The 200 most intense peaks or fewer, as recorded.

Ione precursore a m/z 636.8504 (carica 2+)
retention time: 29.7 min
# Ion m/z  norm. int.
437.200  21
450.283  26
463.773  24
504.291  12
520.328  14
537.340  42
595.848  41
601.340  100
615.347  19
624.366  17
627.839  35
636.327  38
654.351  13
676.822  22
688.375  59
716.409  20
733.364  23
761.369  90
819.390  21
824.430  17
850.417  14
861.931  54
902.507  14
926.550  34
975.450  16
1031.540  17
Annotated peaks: 504.291 (y4), 601.340 (y5), 688.375 (y6), 902.507 (y8), 1031.540 (y9), 537.340 (y5-CH4SO), 654.351 (b6-H2O), 627.839 (precursor-H2O++)
Best candidate: QLETLSPPIM(+15.99)K (secure)
Monoisotopic mass: 1271.6795 Da
Error: +5.3 ppm
Intensity explained: 36%
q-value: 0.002
Precursor neutral mass: 1271.686 Da
Order taken from the database: Q1-L2, T4-L5, P8-K11

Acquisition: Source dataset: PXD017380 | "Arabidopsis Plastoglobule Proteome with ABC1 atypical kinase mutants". Sample origin: Arabidopsis thaliana. Sample conditions: strain: Col-0; time: 2.5 weeks growth; medium: soil, 16 hour photoperiod. The protein sample was treated with trypsin for digestion. Measurements were performed with Q Exactive as the instrument.